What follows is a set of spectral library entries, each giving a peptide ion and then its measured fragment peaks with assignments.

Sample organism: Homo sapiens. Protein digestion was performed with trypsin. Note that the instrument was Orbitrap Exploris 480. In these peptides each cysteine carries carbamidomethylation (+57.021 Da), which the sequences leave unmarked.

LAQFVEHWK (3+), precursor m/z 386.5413
120.081 100 imm. F
129.102 29 y1-H2O
130.086 10 y1-NH3
136.076 11
147.113 9 y1
157.133 38 a2
159.092 12 imm. W
175.119 24
177.102 60
183.076 22
185.129 18 b2
200.103 45 int AQ
219.150 9
226.451 32
231.114 13
257.139 12
267.111 19 int EH
271.182 18
285.134 14
313.188 7 b3
324.147 12 int HW
333.192 31 y2
366.178 10 int VEH
410.227 23
423.218 8 y6++
453.190 7 int EHW
470.251 22 y3
475.748 44
476.249 57
478.244 18 y7-H2O++
478.738 34 y7-NH3++
505.747 8
513.249 8 int FVEH
581.286 10 y4-H2O
599.294 23 y4
639.359 7
698.366 26 y5
699.338 12
845.433 44 y6
956.464 9 y7-NH3
Probability: 99%